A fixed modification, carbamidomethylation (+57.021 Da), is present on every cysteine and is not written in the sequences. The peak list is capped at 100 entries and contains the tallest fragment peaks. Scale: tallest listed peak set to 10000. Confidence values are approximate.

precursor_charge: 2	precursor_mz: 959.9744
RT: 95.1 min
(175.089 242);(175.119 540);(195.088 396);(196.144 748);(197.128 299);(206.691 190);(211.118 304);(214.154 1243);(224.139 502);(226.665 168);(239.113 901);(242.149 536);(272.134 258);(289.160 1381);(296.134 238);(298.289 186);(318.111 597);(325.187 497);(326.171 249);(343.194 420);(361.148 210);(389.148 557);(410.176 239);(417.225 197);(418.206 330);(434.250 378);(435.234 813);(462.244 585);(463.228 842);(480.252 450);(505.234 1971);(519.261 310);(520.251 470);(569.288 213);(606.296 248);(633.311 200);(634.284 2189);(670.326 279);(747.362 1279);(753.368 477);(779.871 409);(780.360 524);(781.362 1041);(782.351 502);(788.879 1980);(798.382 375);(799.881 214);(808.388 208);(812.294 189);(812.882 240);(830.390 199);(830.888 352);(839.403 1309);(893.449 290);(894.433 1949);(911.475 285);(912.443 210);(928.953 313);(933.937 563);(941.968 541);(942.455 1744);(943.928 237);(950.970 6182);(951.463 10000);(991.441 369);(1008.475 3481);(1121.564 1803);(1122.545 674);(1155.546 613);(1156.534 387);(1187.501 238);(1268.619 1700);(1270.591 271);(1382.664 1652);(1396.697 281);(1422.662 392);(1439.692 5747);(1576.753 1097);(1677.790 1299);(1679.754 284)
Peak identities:
- 951.463: precursor-NH3^2
- 950.970: precursor-H2O^2
- 1439.692: y12
- 1008.475: y8
- 634.284: y5
- 788.879: y13^2
- 505.234: y4
- 894.433: y7
- 1121.564: y9
- 1268.619: y10
- 1382.664: y11
- 289.160: y2
- 839.403: y14^2
- 1677.790: y14
- 747.362: y6
- 214.154: a2
- 1576.753: y13
- 781.362: b7-NH3
- 239.113: internal TH
- 463.228: b4-NH3
- 1155.546: b10-NH3
- 462.244: b4-H2O
- 175.119: y1
- 242.149: b2
- 780.360: y13-NH3^2
- 224.139: b2-H2O
- 325.187: b3-H2O
- 520.251: b5-NH3
- 480.252: b4
- 343.194: b3
- 779.871: y13-H2O^2
- 195.088: internal HG
- 1422.662: y12-NH3
- 798.382: b7
- 991.441: y8-NH3
- 830.888: y14-NH3^2
- 418.206: y3
- 519.261: b5-H2O
- 211.118: internal TH-CO
- 893.449: b8-H2O
- 911.475: b8
- 1396.697: b12-H2O
- 272.134: y2-NH3
- 326.171: b3-NH3
- 410.176: internal THGN
- 296.134: internal THG
- 633.311: b6-H2O
- 830.390: y14-H2O^2
Match: QITHGNFINFLESENR
ID confidence: 0.99
Other possibilities: none
Molecular formula: C84H127N25O27
Intensity explained: 83%
Cleavages seen: 14 of 15
Source protein: Oligopeptidase F (BATR1942_03410, A0ABM5LV82)
Location: 262-277
Species: Bacillus atrophaeus

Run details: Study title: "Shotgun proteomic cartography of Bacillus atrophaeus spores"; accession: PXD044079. This sample is of Bacillus atrophaeus ATCC 9372 origin. The sample: strain: ATCC 9372; material: spores; extract: SDS-PAGE single band, trypsin digest. enzyme=trypsin. Which instrument? Q Exactive HF.